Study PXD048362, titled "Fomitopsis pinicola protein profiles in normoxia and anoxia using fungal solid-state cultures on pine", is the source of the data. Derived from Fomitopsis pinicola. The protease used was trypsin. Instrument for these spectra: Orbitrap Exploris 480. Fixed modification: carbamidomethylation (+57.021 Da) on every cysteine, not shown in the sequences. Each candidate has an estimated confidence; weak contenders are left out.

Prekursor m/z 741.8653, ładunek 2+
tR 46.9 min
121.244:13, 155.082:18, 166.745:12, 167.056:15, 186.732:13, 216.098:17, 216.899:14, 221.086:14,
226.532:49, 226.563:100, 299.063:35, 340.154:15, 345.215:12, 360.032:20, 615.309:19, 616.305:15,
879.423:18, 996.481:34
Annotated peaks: y5+ = 615.309; y7+ +YT = 879.423; b2+ +NT = 216.098
Match: NTLQFYTPENQK [highly likely, 90%]
Mods: none
Share of listed intensity explained: 12%
Backbone bonds with an ion: 3 of 11
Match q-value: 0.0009
Precursor neutral mass: 1481.716 Da
Order taken from the database: N1-T2, L3-F5, Y6-T7, P8-K12